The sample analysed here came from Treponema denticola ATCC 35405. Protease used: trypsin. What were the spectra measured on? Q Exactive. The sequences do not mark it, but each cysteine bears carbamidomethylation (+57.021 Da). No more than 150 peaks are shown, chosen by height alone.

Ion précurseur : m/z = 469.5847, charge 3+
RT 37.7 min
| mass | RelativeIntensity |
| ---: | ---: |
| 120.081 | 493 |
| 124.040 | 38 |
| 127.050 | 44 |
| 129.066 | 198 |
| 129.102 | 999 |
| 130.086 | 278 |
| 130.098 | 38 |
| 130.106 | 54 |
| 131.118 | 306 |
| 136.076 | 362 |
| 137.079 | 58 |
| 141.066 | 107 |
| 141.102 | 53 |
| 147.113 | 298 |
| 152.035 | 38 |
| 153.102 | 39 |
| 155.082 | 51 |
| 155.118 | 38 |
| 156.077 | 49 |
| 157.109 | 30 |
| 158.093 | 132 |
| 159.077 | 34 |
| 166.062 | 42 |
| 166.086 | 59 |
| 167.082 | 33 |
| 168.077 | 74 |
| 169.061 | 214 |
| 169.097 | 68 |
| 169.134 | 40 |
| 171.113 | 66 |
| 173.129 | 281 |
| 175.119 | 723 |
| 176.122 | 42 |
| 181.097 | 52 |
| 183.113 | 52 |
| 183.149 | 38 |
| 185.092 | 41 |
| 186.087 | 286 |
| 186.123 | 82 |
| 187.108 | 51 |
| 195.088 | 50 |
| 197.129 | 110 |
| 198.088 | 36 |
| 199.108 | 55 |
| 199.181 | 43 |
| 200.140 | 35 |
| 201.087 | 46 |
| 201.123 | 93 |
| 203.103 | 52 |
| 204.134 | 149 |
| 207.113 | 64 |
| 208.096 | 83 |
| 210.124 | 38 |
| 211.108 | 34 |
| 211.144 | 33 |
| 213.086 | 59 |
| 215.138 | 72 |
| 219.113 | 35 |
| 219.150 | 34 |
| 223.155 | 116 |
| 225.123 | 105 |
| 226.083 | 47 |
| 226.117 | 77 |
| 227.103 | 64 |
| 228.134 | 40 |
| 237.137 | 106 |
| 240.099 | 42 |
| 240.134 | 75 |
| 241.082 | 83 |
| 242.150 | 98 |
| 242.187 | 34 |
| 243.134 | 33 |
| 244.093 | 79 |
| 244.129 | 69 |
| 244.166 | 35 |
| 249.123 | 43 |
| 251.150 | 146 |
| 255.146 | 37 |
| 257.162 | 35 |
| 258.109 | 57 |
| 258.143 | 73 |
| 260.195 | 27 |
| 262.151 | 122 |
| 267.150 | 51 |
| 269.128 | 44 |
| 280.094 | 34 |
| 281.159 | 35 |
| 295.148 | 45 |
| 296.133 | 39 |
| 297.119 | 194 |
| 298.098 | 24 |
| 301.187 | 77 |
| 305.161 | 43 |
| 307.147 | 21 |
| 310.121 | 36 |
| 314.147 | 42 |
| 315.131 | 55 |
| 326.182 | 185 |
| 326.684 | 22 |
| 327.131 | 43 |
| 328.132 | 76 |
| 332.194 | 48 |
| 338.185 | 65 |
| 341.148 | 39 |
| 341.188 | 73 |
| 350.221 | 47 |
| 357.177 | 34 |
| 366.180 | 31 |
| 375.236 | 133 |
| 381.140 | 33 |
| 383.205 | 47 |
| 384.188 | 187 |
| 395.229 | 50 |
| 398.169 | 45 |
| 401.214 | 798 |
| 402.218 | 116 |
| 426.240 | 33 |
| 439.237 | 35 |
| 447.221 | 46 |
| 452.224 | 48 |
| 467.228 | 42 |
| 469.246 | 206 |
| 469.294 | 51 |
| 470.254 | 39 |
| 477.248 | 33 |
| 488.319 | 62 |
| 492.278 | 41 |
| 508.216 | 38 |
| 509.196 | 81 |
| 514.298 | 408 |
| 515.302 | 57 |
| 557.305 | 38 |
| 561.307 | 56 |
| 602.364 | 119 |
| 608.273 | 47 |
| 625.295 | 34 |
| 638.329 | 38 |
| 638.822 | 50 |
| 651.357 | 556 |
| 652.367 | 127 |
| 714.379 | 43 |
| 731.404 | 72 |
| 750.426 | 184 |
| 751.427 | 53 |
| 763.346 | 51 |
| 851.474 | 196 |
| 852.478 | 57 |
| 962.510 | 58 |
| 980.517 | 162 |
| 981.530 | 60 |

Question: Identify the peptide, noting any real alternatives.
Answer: IQGQETVHLPER
P(correct): 0.99
Alternatives: none close

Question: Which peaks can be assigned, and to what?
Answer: {"157.109": "y1-H2O+", "158.093": "y1-NH3+", "175.119": "y1+", "176.122": "y1+ M+1", "225.123": "b2-NH3+", "242.150": "b2+", "281.159": "b3-H2O+", "297.119": "internal GQE-H2O", "314.147": "internal QGQ", "315.131": "internal GQE", "326.182": "y5++", "326.684": "y5++ M+1", "338.185": "internal TVH", "350.221": "internal VHL", "383.205": "y3-H2O+", "384.188": "y3-NH3+", "401.214": "y3+", "402.218": "y3+ M+1", "426.240": "y7++", "467.228": "internal ETVH", "477.248": "internal HLPE", "514.298": "y4+", "515.302": "y4+ M+1", "638.329": "y11-H2O++", "638.822": "y11-NH3++", "651.357": "y5+", "750.426": "y6+", "751.427": "y6+ M+1", "851.474": "y7+", "852.478": "y7+ M+1", "962.510": "y8-H2O+", "980.517": "y8+"}

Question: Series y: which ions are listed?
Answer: y1, y3, y4, y5, y6, y7 and y8.

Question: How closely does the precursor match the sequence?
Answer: The error is +0.6 ppm, given a calculated m/z of 469.5844.